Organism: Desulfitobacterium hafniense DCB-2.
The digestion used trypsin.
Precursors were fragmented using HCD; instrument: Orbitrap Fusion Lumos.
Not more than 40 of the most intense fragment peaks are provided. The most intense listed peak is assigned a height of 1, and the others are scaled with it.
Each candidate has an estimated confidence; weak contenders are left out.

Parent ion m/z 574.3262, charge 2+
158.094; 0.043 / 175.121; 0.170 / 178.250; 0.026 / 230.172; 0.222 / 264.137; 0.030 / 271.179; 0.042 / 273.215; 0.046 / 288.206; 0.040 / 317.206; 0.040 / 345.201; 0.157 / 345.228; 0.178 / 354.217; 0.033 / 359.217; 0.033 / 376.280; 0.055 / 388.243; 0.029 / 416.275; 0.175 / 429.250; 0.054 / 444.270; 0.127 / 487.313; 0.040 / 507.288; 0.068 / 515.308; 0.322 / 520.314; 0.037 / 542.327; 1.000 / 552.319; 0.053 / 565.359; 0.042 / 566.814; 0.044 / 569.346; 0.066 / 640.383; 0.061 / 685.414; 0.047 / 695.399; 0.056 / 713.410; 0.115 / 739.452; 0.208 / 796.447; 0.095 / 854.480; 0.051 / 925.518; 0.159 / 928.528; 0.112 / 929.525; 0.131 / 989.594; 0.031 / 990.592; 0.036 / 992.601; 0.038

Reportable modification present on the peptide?
Yes, the peptide bears a TMT 6/10/11-plex tag on the N-terminus and oxidation on M6.

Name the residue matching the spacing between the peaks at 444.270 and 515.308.
With a residue mass of 71.037, alanine (A) matches the gap of 71.038.

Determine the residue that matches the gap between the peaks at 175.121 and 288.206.
A difference of 113.085 is observed; it matches leucine or isoleucine (L/I), residue mass 113.084.

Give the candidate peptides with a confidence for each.
- [+229.1629]-DVAPTM[+15.9949]LR, probability 99%

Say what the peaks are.
542.327 → parent-CH4SO²⁺
515.308 → b3
230.172 → whole tag
739.452 → y7-CH4SO
416.275 → a2
175.121 → y1
345.201 → b1
444.270 → b2
713.410 → b5
796.447 → b6-CH4SO
569.346 → y5-CH4SO
640.383 → y6-CH4SO
695.399 → b5-H2O
685.414 → a5
158.094 → y1-NH3
271.179 → y2-NH3
288.206 → y2
487.313 → a3
317.206 → a1

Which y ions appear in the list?
y1 and y2.